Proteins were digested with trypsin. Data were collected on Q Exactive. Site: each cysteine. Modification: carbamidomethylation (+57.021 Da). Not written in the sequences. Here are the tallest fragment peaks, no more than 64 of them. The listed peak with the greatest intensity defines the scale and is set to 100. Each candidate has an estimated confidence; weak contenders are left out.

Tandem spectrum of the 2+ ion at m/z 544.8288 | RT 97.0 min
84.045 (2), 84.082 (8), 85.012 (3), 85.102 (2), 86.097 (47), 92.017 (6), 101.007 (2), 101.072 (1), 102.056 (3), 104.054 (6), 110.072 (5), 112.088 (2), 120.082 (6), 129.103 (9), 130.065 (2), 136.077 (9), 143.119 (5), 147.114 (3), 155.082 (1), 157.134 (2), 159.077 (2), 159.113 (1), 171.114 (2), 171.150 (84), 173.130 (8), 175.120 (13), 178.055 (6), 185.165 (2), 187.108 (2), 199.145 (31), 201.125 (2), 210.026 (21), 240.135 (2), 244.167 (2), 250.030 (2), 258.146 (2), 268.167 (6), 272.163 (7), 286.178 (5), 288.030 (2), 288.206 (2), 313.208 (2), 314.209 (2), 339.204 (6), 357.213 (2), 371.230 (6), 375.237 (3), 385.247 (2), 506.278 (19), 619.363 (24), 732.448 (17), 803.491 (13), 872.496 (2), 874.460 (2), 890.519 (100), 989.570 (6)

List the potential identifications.
- VVSALLMSLR (secure)

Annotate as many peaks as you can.
y1 at 175.120, y2 at 288.206, y3 at 375.237, y4 at 506.278, y5 at 619.363, y6 at 732.448, y7 at 803.491, y8 at 890.519, b2 at 199.145, b3 at 286.178, b4 at 357.213, b3-18 at 268.167, b4-18 at 339.204, a2 at 171.150, SA internal at 159.077, VS-28 internal at 159.113, SL-28 internal at 173.130, VS internal at 187.108, SL internal at 201.125, VSA-18 internal at 240.135, VSA internal at 258.146, SAL internal at 272.163, VSAL internal at 371.230, SALL internal at 385.247, imm(L/I) at 86.097, imm(M) at 104.054, imm(R-17) at 112.088

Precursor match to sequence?
m/z (calc) = 544.8285; error = +0.6 ppm.

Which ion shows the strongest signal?
The identity of the m/z 890.519 peak is y8: the last 8 residues (SALLMSLR), charge 1+.